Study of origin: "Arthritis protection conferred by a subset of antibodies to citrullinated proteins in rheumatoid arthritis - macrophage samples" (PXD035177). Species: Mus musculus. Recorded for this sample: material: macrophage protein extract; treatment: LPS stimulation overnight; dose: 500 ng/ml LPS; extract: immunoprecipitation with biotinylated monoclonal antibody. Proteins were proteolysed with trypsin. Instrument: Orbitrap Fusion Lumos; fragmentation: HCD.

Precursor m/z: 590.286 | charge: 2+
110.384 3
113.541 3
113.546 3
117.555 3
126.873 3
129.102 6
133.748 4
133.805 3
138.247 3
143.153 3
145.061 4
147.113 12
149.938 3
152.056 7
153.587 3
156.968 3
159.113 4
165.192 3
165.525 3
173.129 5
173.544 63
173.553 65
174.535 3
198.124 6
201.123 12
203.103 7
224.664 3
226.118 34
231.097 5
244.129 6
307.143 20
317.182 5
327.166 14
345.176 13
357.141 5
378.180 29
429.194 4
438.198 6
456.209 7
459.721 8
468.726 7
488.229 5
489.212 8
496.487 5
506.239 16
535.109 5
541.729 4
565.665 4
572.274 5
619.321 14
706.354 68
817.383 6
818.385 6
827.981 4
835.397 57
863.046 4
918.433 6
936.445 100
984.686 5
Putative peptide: GSVTESLQAC[+57.0215]K, probability 50% or GSVTESIQAC[+57.0215]K, probability 50%
Measured neutral mass: 1178.557 Da
Ions assigned for the leading candidate:
ion	m/z
y1-H2O	129.10
b2	145.06
y1	147.11
internal-VT-CO	173.13
internal-VT	201.12
internal-TE-CO	203.10
b3-H2O	226.12
internal-TE	231.10
b3	244.13
y2	307.14
a4	317.18
b4-H2O	327.17
b4	345.18
y3	378.18
b5-H2O	456.21
y8-H2O++	459.72
y8++	468.73
y4-H2O	488.23
y4-NH3	489.21
y4	506.24
y5	619.32
y6	706.35
y7-H2O	817.38
y7	835.40
y8-H2O	918.43
y8	936.45